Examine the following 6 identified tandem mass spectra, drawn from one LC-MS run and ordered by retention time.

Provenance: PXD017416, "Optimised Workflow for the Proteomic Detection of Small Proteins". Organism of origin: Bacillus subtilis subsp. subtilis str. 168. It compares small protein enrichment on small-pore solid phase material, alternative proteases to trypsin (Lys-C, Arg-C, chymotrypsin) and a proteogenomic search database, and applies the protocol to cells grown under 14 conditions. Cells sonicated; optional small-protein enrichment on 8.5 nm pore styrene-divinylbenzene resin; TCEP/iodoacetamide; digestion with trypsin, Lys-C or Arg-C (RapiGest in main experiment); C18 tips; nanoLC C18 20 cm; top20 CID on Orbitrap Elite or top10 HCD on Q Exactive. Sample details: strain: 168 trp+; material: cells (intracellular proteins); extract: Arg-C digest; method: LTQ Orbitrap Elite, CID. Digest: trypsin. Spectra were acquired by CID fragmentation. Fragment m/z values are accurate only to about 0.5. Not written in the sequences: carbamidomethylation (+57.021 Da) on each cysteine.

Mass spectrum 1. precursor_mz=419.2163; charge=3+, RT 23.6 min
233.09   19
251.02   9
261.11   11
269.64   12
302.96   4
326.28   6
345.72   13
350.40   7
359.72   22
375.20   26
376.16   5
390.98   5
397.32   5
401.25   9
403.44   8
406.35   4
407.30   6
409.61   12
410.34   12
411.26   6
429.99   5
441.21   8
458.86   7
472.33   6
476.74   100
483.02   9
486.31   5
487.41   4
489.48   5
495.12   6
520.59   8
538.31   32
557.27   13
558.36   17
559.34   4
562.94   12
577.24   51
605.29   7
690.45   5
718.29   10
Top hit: MKESELYSLR (99%)
Matched peaks:
233.09   19 n/a
251.02   9 n/a
261.11   11 n/a
269.64   12 y4 2+
302.96   4 n/a
326.28   6 y5 2+
345.72   13 n/a
350.40   7 n/a
359.72   22 b6 2+
375.20   26 y3
376.16   5 y3 isotope
390.98   5 y6 2+
397.32   5 n/a
401.25   9 n/a
403.44   8 n/a
406.35   4 n/a
407.30   6 n/a
409.61   12 n/a
410.34   12 n/a
411.26   6 n/a
429.99   5 n/a
441.21   8 b7 2+
458.86   7 n/a
472.33   6 n/a
476.74   100 n/a
483.02   9 n/a
486.31   5 n/a
487.41   4 n/a
489.48   5 n/a
495.12   6 n/a
520.59   8 n/a
538.31   32 y4
557.27   13 n/a
558.36   17 n/a
559.34   4 n/a
562.94   12 y9 2+
577.24   51 n/a
605.29   7 b5
690.45   5 n/a
718.29   10 b6

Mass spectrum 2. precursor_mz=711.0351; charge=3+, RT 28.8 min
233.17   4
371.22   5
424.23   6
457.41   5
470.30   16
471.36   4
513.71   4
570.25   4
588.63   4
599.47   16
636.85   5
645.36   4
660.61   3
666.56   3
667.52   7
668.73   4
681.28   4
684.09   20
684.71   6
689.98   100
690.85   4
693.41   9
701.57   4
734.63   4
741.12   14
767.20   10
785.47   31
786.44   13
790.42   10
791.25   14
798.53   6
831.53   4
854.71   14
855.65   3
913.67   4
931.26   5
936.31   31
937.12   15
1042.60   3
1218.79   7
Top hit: M(+15.99)IYKVFYQEKADEVPVR (99%)
Matched peaks:
233.17   4 a2
371.22   5 y3
424.23   6 b3
457.41   5 y8 2+
470.30   16 y4
471.36   4 y4 isotope
513.71   4 n/a
570.25   4 y14 3+
588.63   4 n/a
599.47   16 y5
636.85   5 n/a
645.36   4 n/a
660.61   3 n/a
666.56   3 n/a
667.52   7 y11 2+
668.73   4 n/a
681.28   4 n/a
684.09   20 n/a
684.71   6 n/a
689.98   100 n/a
690.85   4 n/a
693.41   9 n/a
701.57   4 n/a
734.63   4 n/a
741.12   14 y12 2+
767.20   10 b12 2+
785.47   31 y7
786.44   13 y7 isotope
790.42   10 y13 2+
791.25   14 n/a
798.53   6 b6
831.53   4 b13 2+
854.71   14 y14 2+
855.65   3 n/a
913.67   4 y8
931.26   5 n/a
936.31   31 y15 2+
937.12   15 n/a
1042.60   3 y9
1218.79   7 b9

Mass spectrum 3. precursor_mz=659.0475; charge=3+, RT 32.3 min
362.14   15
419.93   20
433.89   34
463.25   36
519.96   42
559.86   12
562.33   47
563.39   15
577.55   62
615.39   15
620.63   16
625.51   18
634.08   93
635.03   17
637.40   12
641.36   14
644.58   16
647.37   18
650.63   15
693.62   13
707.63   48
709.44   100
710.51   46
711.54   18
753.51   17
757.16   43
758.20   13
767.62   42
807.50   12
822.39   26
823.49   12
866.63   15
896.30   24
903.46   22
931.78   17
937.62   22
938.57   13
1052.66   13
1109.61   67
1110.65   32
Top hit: LGKKVQLVGDDLFVTNTK (99%)
Matched peaks:
362.14   15 y3
419.93   20 n/a
433.89   34 b8 2+
463.25   36 y4
519.96   42 b10 2+
559.86   12 y15 3+
562.33   47 y5
563.39   15 y5 isotope
577.55   62 b11 2+
615.39   15 n/a
620.63   16 n/a
625.51   18 n/a
634.08   93 b12 2+
635.03   17 n/a
637.40   12 b6-NH3
641.36   14 n/a
644.58   16 n/a
647.37   18 n/a
650.63   15 n/a
693.62   13 n/a
707.63   48 b13 2+
709.44   100 y6
710.51   46 y6 isotope
711.54   18 n/a
753.51   17 n/a
757.16   43 b14 2+
758.20   13 n/a
767.62   42 b7
807.50   12 b15 2+
822.39   26 y7
823.49   12 y7 isotope
866.63   15 b8
896.30   24 n/a
903.46   22 y16 2+
931.78   17 y17 2+
937.62   22 y8
938.57   13 y8 isotope
1052.66   13 y9
1109.61   67 y10
1110.65   32 y10 isotope

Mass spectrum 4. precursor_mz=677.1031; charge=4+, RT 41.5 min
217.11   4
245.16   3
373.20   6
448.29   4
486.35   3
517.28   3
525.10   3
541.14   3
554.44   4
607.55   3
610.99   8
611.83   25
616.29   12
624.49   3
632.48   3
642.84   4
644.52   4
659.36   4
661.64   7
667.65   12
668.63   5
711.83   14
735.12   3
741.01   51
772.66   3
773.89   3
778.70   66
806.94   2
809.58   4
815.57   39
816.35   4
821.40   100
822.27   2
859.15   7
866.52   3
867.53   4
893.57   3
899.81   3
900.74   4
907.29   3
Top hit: MIQLSEDQIVKVTGDVSSPKGFQAK (90%)
Matched peaks:
217.11   4 a2
245.16   3 b2
373.20   6 b3
448.29   4 n/a
486.35   3 b4
517.28   3 n/a
525.10   3 n/a
541.14   3 n/a
554.44   4 n/a
607.55   3 n/a
610.99   8 y12 2+
611.83   25 n/a
616.29   12 n/a
624.49   3 n/a
632.48   3 n/a
642.84   4 n/a
644.52   4 n/a
659.36   4 n/a
661.64   7 n/a
667.65   12 n/a
668.63   5 n/a
711.83   14 y20 3+
735.12   3 n/a
741.01   51 y21 3+
772.66   3 n/a
773.89   3 n/a
778.70   66 y22 3+
806.94   2 n/a
809.58   4 n/a
815.57   39 n/a
816.35   4 n/a
821.40   100 y23 3+
822.27   2 n/a
859.15   7 n/a
866.52   3 n/a
867.53   4 n/a
893.57   3 n/a
899.81   3 n/a
900.74   4 n/a
907.29   3 n/a

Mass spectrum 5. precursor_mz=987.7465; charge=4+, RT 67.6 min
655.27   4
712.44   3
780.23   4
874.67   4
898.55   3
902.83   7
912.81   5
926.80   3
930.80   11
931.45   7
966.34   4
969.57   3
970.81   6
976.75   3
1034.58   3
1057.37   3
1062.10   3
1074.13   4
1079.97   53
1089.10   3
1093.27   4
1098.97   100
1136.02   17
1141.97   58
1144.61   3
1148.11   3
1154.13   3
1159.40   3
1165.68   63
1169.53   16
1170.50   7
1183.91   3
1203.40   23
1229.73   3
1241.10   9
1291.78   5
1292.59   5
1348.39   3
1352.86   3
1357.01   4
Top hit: VEILAEGPENALQSFVEAVKNGSPFSKVTDISVTESR (90%)
Matched peaks:
655.27   4 b6
712.44   3 b7
780.23   4 n/a
874.67   4 n/a
898.55   3 n/a
902.83   7 n/a
912.81   5 n/a
926.80   3 n/a
930.80   11 n/a
931.45   7 n/a
966.34   4 n/a
969.57   3 n/a
970.81   6 n/a
976.75   3 y18 2+
1034.58   3 b10-H2O
1057.37   3 n/a
1062.10   3 n/a
1074.13   4 n/a
1079.97   53 y30 3+
1089.10   3 n/a
1093.27   4 n/a
1098.97   100 y31 3+
1136.02   17 y32-H2O 3+ or y32-NH3 3+
1141.97   58 y32 3+
1144.61   3 n/a
1148.11   3 n/a
1154.13   3 n/a
1159.40   3 n/a
1165.68   63 y33 3+
1169.53   16 n/a
1170.50   7 n/a
1183.91   3 n/a
1203.40   23 y34 3+
1229.73   3 n/a
1241.10   9 b24 2+ or y35 3+
1291.78   5 n/a
1292.59   5 y24 2+
1348.39   3 n/a
1352.86   3 n/a
1357.01   4 n/a

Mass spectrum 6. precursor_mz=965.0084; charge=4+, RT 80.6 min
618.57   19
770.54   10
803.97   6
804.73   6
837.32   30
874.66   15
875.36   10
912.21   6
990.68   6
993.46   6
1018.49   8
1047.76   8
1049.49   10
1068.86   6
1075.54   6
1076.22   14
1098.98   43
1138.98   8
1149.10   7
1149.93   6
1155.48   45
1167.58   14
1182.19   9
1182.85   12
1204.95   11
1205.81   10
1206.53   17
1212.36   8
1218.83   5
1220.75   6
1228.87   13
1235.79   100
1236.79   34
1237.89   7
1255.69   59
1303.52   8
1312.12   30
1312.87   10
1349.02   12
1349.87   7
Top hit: SLLPDPVETLKASEQLLEEGFIVLPYTSDDVVLAR (90%)
Matched peaks:
618.57   19 y11 2+
770.54   10 y7-NH3
803.97   6 n/a
804.73   6 n/a
837.32   30 n/a
874.66   15 y8
875.36   10 n/a
912.21   6 n/a
990.68   6 n/a
993.46   6 n/a
1018.49   8 n/a
1047.76   8 n/a
1049.49   10 n/a
1068.86   6 y19 2+
1075.54   6 n/a
1076.22   14 n/a
1098.98   43 n/a
1138.98   8 n/a
1149.10   7 b21 2+
1149.93   6 n/a
1155.48   45 n/a
1167.58   14 n/a
1182.19   9 y32 3+
1182.85   12 n/a
1204.95   11 n/a
1205.81   10 n/a
1206.53   17 n/a
1212.36   8 n/a
1218.83   5 y11-NH3
1220.75   6 n/a
1228.87   13 n/a
1235.79   100 y11
1236.79   34 y11 isotope
1237.89   7 n/a
1255.69   59 n/a
1303.52   8 n/a
1312.12   30 b24 2+
1312.87   10 n/a
1349.02   12 y12
1349.87   7 y12 isotope